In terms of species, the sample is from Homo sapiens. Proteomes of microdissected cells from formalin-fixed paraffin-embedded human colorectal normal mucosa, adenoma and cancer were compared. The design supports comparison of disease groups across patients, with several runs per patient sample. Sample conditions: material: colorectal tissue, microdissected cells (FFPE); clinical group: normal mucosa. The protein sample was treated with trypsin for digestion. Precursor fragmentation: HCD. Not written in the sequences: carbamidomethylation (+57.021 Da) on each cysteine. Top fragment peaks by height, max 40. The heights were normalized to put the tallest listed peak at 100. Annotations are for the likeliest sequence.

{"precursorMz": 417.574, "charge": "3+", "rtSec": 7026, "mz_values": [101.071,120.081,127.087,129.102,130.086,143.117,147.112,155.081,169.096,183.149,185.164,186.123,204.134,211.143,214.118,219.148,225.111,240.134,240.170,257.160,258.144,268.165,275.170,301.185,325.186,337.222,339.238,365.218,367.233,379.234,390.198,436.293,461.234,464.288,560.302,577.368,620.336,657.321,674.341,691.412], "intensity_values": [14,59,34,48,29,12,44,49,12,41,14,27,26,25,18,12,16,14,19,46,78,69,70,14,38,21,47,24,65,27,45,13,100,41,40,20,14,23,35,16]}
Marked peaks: 147.11 [y1+ +K], 275.17 [y2+ +Q], 390.20 [y3+ +D], 461.23 [y4+ +A], 560.30 [y5+ +V], 674.34 [y6+ +N], 155.08 [b2+ +GP], 268.17 [b3+ +I], 367.23 [b4+ +V], 464.29 [b5+ +P], 577.37 [b6+ +L], 691.41 [b7+ +N], 129.10 [y1-H2O+], 130.09 [y1-NH3+], 257.16 [y2-H2O+], 258.14 [y2-NH3+], 657.32 [y6-NH3+], 127.09 [a2+], 240.17 [a3+], 339.24 [a4+], 436.29 [a5+], 183.15 [int PI-CO], 186.12 [int NV-CO], 211.14 [int PI], 214.12 [int NV], 325.19 [int PLN], 101.07 [Q immonium]
Peptide call: GPIVPLNVADQK (99%)
Modified residues: none; Elemental formula: C56H95N15O17; Calculated monoisotopic mass: 1249.7030 Da; Intensity explained: 80%; From protein: Solute carrier family 12 member 2 (SLC12A2, P55011); Position in protein: 996-1007; Protein's organism: Homo sapiens; Precursor neutral mass: 1249.700 Da; Residues the ladder does not order: G1-P2